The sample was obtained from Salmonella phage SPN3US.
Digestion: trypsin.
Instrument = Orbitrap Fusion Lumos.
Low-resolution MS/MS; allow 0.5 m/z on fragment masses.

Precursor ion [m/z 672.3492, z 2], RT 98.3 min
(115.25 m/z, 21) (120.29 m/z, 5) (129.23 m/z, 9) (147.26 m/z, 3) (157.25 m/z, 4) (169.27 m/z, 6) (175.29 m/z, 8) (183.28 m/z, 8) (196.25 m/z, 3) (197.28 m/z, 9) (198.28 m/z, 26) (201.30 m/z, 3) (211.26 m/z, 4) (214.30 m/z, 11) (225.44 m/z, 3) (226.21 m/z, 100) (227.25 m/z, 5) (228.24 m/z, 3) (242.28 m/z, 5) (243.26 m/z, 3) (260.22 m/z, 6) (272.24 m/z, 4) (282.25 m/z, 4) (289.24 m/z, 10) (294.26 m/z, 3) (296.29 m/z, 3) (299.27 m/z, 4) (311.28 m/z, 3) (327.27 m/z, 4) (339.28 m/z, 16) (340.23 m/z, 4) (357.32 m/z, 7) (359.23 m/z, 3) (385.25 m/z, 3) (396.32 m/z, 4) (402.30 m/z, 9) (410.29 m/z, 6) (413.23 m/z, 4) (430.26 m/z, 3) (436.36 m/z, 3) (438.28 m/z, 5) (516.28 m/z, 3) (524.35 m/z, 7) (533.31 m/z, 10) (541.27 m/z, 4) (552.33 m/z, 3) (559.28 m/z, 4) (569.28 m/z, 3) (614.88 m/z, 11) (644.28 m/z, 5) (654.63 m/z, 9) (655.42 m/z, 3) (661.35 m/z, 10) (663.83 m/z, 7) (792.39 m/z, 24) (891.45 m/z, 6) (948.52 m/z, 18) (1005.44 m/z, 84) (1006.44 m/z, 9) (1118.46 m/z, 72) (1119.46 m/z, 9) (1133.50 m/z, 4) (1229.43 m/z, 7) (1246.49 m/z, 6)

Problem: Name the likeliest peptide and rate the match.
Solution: PQIGGVMQMLGGR, probability 99%

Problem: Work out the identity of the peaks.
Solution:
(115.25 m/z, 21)[?] (120.29 m/z, 5)[?] (129.23 m/z, 9)[?] (147.26 m/z, 3)[?] (157.25 m/z, 4)[?] (169.27 m/z, 6)[?] (175.29 m/z, 8)[y1] (183.28 m/z, 8)[?] (196.25 m/z, 3)[?] (197.28 m/z, 9)[?] (198.28 m/z, 26)[a2] (201.30 m/z, 3)[?] (211.26 m/z, 4)[?] (214.30 m/z, 11)[y2-H2O] (225.44 m/z, 3)[?] (226.21 m/z, 100)[b2] (227.25 m/z, 5)[?] (228.24 m/z, 3)[?] (242.28 m/z, 5)[?] (243.26 m/z, 3)[?] (260.22 m/z, 6)[?] (272.24 m/z, 4)[y3-NH3] (282.25 m/z, 4)[?] (289.24 m/z, 10)[y3] (294.26 m/z, 3)[?] (296.29 m/z, 3)[?] (299.27 m/z, 4)[?] (311.28 m/z, 3)[a3] (327.27 m/z, 4)[?] (339.28 m/z, 16)[b3] (340.23 m/z, 4)[?] (357.32 m/z, 7)[?] (359.23 m/z, 3)[?] (385.25 m/z, 3)[y4-NH3] (396.32 m/z, 4)[b4] (402.30 m/z, 9)[y4] (410.29 m/z, 6)[?] (413.23 m/z, 4)[?] (430.26 m/z, 3)[?] (436.36 m/z, 3)[b5-NH3] (438.28 m/z, 5)[?] (516.28 m/z, 3)[y5-NH3] (524.35 m/z, 7)[a6] (533.31 m/z, 10)[y5] (541.27 m/z, 4)[?] (552.33 m/z, 3)[b6] (559.28 m/z, 4)[?] (569.28 m/z, 3)[?] (614.88 m/z, 11)[?] (644.28 m/z, 5)[y6-NH3] (654.63 m/z, 9)[?] (655.42 m/z, 3)[?] (661.35 m/z, 10)[y6] (663.83 m/z, 7)[?] (792.39 m/z, 24)[y7] (891.45 m/z, 6)[y8] (948.52 m/z, 18)[y9] (1005.44 m/z, 84)[y10] (1006.44 m/z, 9)[y10 M+1] (1118.46 m/z, 72)[y11] (1119.46 m/z, 9)[y11 M+1] (1133.50 m/z, 4)[?] (1229.43 m/z, 7)[?] (1246.49 m/z, 6)[?]

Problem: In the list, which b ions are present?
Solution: b2, b3, b4 and b6.

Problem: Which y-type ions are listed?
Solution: y1, y3, y4, y5, y6, y7, y8, y9, y10 and y11.

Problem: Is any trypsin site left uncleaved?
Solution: Zero missed sites.

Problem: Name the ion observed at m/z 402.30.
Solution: Peak m/z 402.30 -> y4: the last 4 residues (LGGR), charge 1+.